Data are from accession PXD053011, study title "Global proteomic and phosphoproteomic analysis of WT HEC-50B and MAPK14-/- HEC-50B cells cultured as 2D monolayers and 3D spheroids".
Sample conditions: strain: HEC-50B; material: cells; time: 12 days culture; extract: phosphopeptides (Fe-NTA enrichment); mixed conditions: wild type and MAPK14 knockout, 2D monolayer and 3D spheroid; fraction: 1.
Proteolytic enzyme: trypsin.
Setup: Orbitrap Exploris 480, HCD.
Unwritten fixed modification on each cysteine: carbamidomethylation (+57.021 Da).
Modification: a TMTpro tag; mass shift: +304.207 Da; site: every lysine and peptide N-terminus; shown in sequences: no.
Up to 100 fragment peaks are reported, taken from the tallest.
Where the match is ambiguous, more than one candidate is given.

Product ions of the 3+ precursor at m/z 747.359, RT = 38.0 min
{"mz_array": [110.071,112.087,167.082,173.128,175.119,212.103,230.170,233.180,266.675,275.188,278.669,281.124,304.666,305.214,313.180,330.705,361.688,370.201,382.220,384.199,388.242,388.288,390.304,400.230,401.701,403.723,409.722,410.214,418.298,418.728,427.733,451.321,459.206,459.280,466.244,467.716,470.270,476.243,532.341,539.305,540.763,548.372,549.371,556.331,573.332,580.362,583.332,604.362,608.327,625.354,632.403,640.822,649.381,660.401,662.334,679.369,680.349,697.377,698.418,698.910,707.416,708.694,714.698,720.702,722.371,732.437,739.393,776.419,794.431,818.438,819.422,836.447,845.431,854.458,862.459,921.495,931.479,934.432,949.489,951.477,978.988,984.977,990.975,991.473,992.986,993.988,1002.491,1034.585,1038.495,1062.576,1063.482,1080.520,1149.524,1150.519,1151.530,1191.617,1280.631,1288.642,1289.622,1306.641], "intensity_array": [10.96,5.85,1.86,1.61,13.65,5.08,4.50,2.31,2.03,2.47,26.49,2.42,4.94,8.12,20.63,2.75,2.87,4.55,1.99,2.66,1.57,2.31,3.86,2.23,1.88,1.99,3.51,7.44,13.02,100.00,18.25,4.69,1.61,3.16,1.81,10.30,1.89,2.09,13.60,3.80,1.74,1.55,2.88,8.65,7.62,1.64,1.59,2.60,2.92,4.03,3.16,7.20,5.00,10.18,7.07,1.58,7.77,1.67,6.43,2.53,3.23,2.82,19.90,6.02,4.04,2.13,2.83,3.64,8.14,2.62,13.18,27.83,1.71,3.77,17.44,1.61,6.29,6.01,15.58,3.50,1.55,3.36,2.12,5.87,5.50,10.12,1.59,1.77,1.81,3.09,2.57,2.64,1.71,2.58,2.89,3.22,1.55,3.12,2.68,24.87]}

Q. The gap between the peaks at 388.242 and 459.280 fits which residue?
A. They sit 71.038 apart, and that matches alanine (A) (residue mass 71.037).

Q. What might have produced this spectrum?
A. LNQSDSIEDPNS(+79.97)PAGRR [confident]

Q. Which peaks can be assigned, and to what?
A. 175.119 (y1); 388.242 (y3); 459.280 (y4); 556.331 (y5); 278.669 (y5++); 934.432 (y8); 467.716 (y8++); 418.298 (b1); 532.341 (b2); 660.401 (b3); 862.459 (b5); 949.489 (b6); 1062.576 (b7); 1191.617 (b8); 1306.641 (b9); 539.305 (y5-NH3); 625.354 (y6-H3PO4); 313.180 (y6-H3PO4++); 739.393 (y7-H3PO4); 370.201 (y7-H3PO4++); 836.447 (y8-H3PO4); 418.728 (y8-H3PO4++); 459.206 (y8-NH3++); 951.477 (y9-H3PO4); 476.243 (y9-H3PO4++); 1080.520 (y10-H3PO4); 540.763 (y10-H3PO4++); 1280.631 (y12-H3PO4); 640.822 (y12-H3PO4++); 845.431 (b5-NH3); 931.479 (b6-H2O); 1288.642 (b9-H2O); 1289.622 (b9-NH3); 390.304 (a1); 632.403 (a3); 921.495 (a6); 1034.585 (a7); 714.698 (p-H3PO4+++); 212.103 (int PN); 382.220 (int PAGR); 112.087 (R-NH3 immonium); 305.214 (tag ion)

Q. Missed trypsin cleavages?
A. 1 left uncut: after R16.

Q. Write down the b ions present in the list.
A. b1, b2, b3, b5, b6, b7, b8 and b9.